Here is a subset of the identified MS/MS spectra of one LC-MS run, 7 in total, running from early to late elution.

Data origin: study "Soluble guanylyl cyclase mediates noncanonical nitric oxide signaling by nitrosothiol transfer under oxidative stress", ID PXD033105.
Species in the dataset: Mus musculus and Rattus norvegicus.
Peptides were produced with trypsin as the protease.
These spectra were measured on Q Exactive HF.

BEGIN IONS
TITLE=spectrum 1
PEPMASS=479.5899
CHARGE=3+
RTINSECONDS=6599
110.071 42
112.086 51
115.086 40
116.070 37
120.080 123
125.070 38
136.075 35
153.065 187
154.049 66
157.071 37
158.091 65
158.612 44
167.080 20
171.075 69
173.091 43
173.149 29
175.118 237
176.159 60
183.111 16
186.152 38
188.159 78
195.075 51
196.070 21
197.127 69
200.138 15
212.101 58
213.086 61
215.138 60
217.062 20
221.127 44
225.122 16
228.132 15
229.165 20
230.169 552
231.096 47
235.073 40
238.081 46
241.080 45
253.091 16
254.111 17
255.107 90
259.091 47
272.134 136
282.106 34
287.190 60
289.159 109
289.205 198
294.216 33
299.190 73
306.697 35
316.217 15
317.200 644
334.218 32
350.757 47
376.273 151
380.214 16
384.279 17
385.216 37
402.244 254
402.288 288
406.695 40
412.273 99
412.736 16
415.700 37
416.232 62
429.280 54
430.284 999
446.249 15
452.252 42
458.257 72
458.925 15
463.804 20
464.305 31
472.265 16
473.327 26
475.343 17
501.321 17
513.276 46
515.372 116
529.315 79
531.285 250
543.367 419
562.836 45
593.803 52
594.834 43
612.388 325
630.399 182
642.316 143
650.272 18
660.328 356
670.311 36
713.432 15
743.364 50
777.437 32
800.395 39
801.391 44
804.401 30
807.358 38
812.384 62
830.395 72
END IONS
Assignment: (tmt)-SLISM(ox)EEINR (99%)
Ions assigned: 175.118 y1+, 289.159 y2+, 402.244 y3+, 531.285 y4+, 660.328 y5+, 807.358 y6+, 317.200 b1+, 430.284 b2+, 543.367 b3+, 630.399 b4+, 777.437 b5+, 158.091 y1-NH3+, 272.134 y2-NH3+, 385.216 y3-NH3+, 513.276 y4-H2O+, 642.316 y5-H2O+, 743.364 y6-CH4SO+, 830.395 y7-CH4SO+, 412.273 b2-H2O+, 612.388 b4-H2O+, 713.432 b5-CH4SO+, 289.205 a1+, 402.288 a2+, 515.372 a3+, 458.257 parent-CH4SO+++, 200.138 internal IN-CO, 217.062 internal SM(ox)-H2O, 228.132 internal IN, 231.096 internal EE-CO, 235.073 internal SM(ox), 241.080 internal EE-H2O, 259.091 internal EE, 112.086 R-NH3 immonium, 230.169 tag ion

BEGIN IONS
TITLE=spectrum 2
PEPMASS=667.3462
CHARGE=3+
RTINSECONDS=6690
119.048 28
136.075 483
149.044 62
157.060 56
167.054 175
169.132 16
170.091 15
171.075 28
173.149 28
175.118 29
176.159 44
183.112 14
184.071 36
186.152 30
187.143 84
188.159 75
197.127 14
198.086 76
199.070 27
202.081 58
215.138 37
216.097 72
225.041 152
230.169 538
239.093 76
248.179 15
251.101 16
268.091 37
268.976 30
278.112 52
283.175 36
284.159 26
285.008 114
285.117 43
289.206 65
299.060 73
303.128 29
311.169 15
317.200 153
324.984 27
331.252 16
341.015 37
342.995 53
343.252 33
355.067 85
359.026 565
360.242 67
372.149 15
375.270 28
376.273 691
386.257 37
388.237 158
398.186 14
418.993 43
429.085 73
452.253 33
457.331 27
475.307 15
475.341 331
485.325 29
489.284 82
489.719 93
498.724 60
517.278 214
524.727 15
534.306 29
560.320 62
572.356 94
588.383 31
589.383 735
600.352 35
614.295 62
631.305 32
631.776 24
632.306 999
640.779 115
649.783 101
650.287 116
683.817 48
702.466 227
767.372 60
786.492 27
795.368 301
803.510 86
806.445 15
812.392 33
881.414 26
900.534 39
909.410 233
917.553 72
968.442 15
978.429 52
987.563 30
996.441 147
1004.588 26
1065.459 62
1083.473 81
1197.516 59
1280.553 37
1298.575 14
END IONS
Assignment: (tmt)-SAEDYNSSNTLNVK(tmt) (99%)
Ions assigned: 376.273 y1+, 475.341 y2+, 589.383 y3+, 702.466 y4+, 803.510 y5+, 917.553 y6+, 1004.588 y7+, 317.200 b1+, 388.237 b2+, 517.278 b3+, 632.306 b4+, 795.368 b5+, 909.410 b6+, 996.441 b7+, 1083.473 b8+, 1197.516 b9+, 457.331 y2-H2O+, 572.356 y3-NH3+, 786.492 y5-NH3+, 900.534 y6-NH3+, 987.563 y7-NH3+, 614.295 b4-H2O+, 978.429 b7-H2O+, 1065.459 b8-H2O+, 1280.553 b10-H2O+, 289.206 a1+, 360.242 a2+, 489.284 a3+, 767.372 a5+, 881.414 a6+, 968.442 a7+, 184.071 internal NS-H2O, 187.143 internal TL-CO, 197.127 internal TL-H2O, 198.086 internal NT-H2O, 202.081 internal NS, 215.138 internal TL, 216.097 internal NT, 278.112 internal YN, 285.117 internal SNT-H2O, 303.128 internal SNT, 136.075 Y immonium, 230.169 tag ion

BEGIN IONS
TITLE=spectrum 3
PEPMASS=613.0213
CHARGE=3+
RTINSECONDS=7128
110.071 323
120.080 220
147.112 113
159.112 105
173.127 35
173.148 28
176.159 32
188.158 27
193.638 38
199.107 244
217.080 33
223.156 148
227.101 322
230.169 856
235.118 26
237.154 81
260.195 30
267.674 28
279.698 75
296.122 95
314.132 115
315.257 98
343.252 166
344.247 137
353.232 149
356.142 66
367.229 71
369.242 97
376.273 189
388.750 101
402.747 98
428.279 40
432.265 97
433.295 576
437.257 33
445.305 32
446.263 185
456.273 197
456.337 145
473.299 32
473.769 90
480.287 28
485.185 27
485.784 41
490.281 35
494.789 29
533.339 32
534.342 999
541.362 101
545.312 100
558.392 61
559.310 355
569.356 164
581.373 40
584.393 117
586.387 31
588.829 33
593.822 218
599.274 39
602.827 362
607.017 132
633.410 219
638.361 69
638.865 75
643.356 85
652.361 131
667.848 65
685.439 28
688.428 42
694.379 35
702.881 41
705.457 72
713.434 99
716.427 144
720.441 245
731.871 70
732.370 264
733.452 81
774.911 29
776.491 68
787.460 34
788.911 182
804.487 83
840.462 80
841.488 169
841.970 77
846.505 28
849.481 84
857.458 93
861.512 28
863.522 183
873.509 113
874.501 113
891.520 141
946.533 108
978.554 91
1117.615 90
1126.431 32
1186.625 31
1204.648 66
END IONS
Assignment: (tmt)-RSIFASPESVTGK(tmt) (99%)
Ions assigned: 376.273 y1+, 433.295 y2+, 534.342 y3+, 267.674 y3++, 633.410 y4+, 720.441 y5+, 849.481 y6+, 946.533 y7+, 473.769 y7++, 193.638 b1++, 473.299 b2+, 237.154 b2++, 586.387 b3+, 733.452 b4+, 367.229 b4++, 804.487 b5+, 402.747 b5++, 891.520 b6+, 446.263 b6++, 494.789 b7++, 1117.615 b8+, 559.310 b8++, 1204.648 b9+, 602.827 b9++, 652.361 b10++, 702.881 b11++, 456.273 b2-NH3+, 569.356 b3-NH3+, 716.427 b4-NH3+, 787.460 b5-NH3+, 873.509 b6-H2O+, 874.501 b6-NH3+, 437.257 b6-H2O++, 485.784 b7-H2O++, 1186.625 b9-H2O+, 593.822 b9-H2O++, 643.356 b10-H2O++, 445.305 a2+, 558.392 a3+, 705.457 a4+, 776.491 a5+, 863.522 a6+, 607.017 parent-H2O+++, 199.107 internal PE-CO, 217.080 internal ES, 227.101 internal PE, 296.122 internal SPE-H2O, 314.132 internal SPE, 120.080 F immonium, 230.169 tag ion

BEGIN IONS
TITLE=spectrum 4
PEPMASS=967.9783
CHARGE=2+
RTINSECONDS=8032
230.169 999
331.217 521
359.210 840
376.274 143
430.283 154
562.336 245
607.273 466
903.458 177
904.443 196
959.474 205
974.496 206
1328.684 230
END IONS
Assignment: (tmt)-EVC(mmts)PSAVAPEDGEK(tmt) (90%)
Ions assigned: 376.274 y1+, 562.336 y3+, 903.458 y6+, 974.496 y7+, 1328.684 y11+, 359.210 b1+, 607.273 b3+, 331.217 a1+, 430.283 a2+, 959.474 parent-NH3++, 230.169 tag ion

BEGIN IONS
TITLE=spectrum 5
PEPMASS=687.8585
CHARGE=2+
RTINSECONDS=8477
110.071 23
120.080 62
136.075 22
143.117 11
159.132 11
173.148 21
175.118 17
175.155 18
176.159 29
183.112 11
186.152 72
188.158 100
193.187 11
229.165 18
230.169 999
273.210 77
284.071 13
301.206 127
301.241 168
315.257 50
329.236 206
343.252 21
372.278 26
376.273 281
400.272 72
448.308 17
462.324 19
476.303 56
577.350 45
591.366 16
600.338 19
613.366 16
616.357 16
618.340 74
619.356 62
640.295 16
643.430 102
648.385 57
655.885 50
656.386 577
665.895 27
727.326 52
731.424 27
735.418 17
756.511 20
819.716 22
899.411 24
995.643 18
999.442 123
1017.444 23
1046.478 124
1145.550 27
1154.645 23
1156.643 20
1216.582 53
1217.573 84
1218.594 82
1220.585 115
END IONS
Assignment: (tmt)-VFTASC(mmts)DK(tmt) (99%)
Ions assigned: 376.273 y1+, 640.295 y3+, 727.326 y4+, 899.411 y6+, 1046.478 y7+, 329.236 b1+, 476.303 b2+, 577.350 b3+, 648.385 b4+, 735.418 b5+, 999.442 b7+, 301.241 a1+, 448.308 a2+, 120.080 F immonium, 230.169 tag ion

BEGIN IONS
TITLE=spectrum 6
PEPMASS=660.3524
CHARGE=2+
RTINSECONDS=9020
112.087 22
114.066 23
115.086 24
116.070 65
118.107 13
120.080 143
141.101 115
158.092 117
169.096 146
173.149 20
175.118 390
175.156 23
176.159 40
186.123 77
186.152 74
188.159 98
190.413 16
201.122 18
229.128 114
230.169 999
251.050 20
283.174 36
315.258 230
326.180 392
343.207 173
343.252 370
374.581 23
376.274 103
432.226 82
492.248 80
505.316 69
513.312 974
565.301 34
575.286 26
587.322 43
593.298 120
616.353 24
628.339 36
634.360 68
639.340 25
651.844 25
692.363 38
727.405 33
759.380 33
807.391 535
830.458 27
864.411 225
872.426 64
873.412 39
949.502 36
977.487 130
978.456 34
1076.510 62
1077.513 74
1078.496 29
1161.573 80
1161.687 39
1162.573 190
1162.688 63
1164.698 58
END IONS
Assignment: (tmt)-IC(mmts)TVDGIPAR (99%)
Ions assigned: 175.118 y1+, 343.207 y3+, 513.312 y5+, 628.339 y6+, 727.405 y7+, 343.252 b1+, 492.248 b2+, 593.298 b3+, 692.363 b4+, 807.391 b5+, 864.411 b6+, 977.487 b7+, 158.092 y1-NH3+, 229.128 y2-NH3+, 326.180 y3-NH3+, 575.286 b3-H2O+, 315.258 a1+, 565.301 a3+, 949.502 a7+, 651.844 parent-NH3++, 141.101 internal PA-CO, 169.096 internal PA, 201.122 internal TV, 251.050 internal C(mmts)T, 112.087 R-NH3 immonium, 230.169 tag ion

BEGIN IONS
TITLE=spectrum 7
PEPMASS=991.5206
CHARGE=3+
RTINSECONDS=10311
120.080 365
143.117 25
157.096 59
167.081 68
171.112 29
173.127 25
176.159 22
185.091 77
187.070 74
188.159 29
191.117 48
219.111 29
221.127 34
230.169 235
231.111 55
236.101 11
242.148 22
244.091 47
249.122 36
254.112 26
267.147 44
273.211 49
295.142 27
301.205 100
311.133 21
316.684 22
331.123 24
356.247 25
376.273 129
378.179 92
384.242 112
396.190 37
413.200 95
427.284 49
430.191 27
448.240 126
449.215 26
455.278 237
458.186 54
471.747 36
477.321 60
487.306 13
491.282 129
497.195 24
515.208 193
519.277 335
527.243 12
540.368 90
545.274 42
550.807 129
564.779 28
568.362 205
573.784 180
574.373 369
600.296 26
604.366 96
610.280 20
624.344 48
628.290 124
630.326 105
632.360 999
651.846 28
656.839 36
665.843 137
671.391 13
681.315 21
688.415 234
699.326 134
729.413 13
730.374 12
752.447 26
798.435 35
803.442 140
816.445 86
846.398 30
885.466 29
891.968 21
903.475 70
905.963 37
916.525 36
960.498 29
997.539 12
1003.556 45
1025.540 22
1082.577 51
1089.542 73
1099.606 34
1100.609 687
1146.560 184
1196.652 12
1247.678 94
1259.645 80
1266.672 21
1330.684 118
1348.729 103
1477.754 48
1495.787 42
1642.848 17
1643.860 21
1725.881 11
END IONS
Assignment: (tmt)-AM(ox)ALPSSGEGLAFFTFPSIDNPTK(tmt) (99%)
Ions assigned: 376.273 y1+, 477.321 y2+, 574.373 y3+, 688.415 y4+, 803.442 y5+, 916.525 y6+, 1003.556 y7+, 1100.609 y8+, 550.807 y8++, 1247.678 y9+, 624.344 y9++, 1348.729 y10+, 1495.787 y11+, 1642.848 y12+, 301.205 b1+, 448.240 b2+, 519.277 b3+, 632.360 b4+, 729.413 b5+, 816.445 b6+, 903.475 b7+, 960.498 b8+, 1089.542 b9+, 1146.560 b10+, 1259.645 b11+, 1330.684 b12+, 1477.754 b13+, 671.391 y4-NH3+, 384.242 b2-CH4SO+, 455.278 b3-CH4SO+, 568.362 b4-CH4SO+, 752.447 b6-CH4SO+, 798.435 b6-H2O+, 885.466 b7-H2O+, 1025.540 b9-CH4SO+, 273.211 a1+, 491.282 a3+, 604.366 a4+, 143.117 internal GL-CO, 157.096 internal PS-CO, 167.081 internal PS-H2O, 171.112 internal GL, 185.091 internal PS, 187.070 internal GE, 191.117 internal AF-CO, 219.111 internal AF, 221.127 internal FT-CO, 231.111 internal FT-H2O, 242.148 internal GLA, 244.091 internal GEG, 249.122 internal FT, 267.147 internal FF-CO, 295.142 internal FF, 331.123 internal SGEG, 378.179 internal FFT-H2O, 396.190 internal FFT, 413.200 internal PSID, 430.191 internal SIDN, 458.186 internal PSSGE, 515.208 internal PSSGEG, 527.243 internal PSIDN, 120.080 F immonium, 230.169 tag ion, 1643.860 y12+ 13C